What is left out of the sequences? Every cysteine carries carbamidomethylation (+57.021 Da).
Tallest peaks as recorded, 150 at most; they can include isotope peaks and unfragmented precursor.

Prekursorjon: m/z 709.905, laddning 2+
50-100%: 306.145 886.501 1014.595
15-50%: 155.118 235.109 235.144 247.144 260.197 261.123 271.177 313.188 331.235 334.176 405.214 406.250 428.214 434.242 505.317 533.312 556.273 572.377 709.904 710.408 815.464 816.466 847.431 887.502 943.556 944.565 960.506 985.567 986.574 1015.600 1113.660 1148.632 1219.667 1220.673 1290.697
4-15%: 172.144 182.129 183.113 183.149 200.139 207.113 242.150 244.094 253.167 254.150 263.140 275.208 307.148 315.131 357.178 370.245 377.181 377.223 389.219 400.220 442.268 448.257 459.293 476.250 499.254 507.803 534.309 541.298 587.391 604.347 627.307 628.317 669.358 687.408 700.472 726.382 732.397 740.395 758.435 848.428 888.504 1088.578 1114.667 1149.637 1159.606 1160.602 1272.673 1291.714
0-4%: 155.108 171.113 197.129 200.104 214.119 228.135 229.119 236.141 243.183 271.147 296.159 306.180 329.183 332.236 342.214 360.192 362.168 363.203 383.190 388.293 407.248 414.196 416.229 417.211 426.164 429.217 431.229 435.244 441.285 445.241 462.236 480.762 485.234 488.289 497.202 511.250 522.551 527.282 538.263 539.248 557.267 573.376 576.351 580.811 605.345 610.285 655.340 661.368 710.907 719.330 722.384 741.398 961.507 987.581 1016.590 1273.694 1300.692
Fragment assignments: 886.501 (y9); 306.145 (int. AAY); 985.567 (y10); 815.464 (y8); 709.904 (parent 2+); 1219.667 (y12); 235.144 (int. YV-CO); 887.502 (y9 isotope); 533.312 (b5); 572.377 (y5); 434.242 (b4); 271.177 (b3); 847.431 (b9); 710.408 (parent 2+ isotope); 1290.697 (y13); 405.214 (int. AAYV); 1148.632 (y11); 331.235 (y3); 986.574 (y10 isotope); 334.176 (int. AYV); 505.317 (a5); 260.197 (y2); 816.466 (y8 isotope); 313.188 (int. LQA); 235.109 (int. AY); 428.214 (int. ADLQ); 1220.673 (y12 isotope); 960.506 (b10); 200.139 (b2); 1149.637 (y11 isotope); 253.167 (b3-H2O); 357.178 (int. DLQ); 459.293 (y4); 242.150 (int. LQ); 1159.606 (b12); 687.408 (y6); 604.347 (b6); 254.150 (b3-NH3); 315.131 (int. AGAD); 263.140 (int. YV); 307.148 (int. AAY isotope); 182.129 (b2-H2O); 1160.602 (b12 isotope); 758.435 (y7); 442.268 (y4-NH3); 207.113 (int. AY-CO); 183.113 (b2-NH3); 848.428 (b9 isotope); 732.397 (b8); 888.504 (y9 2nd isotope); 172.144 (a2); 244.094 (int. GAD); 1088.578 (b11); 416.229 (b4-H2O); 961.507 (b10 isotope); 441.285 (y4-H2O); 710.907 (parent 2+ 2nd isotope); 417.211 (b4-NH3); 1273.694 (y13-NH3); 605.345 (b6 isotope); 243.183 (a3); 200.104 (int. QA); 987.581 (y10 2nd isotope); 573.376 (y5 isotope); 576.351 (a6); 661.368 (b7); 171.113 (int. VA); 429.217 (int. ADLQ isotope); 228.135 (int. VAG); 229.119 (int. DL); 480.762 (b10 2+); 435.244 (b4 isotope); 332.236 (y3 isotope)
Top hit: KAAYVAGADLQALK (firm)
Molecular formula: C64H107N17O19 | Explained intensity: 68% | Neutral mass: 1417.795 Da | Cleavage: one end was not made by the enzyme | Order taken from the database: L13-K14

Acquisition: Proteins were digested with trypsin. Run on Q Exactive.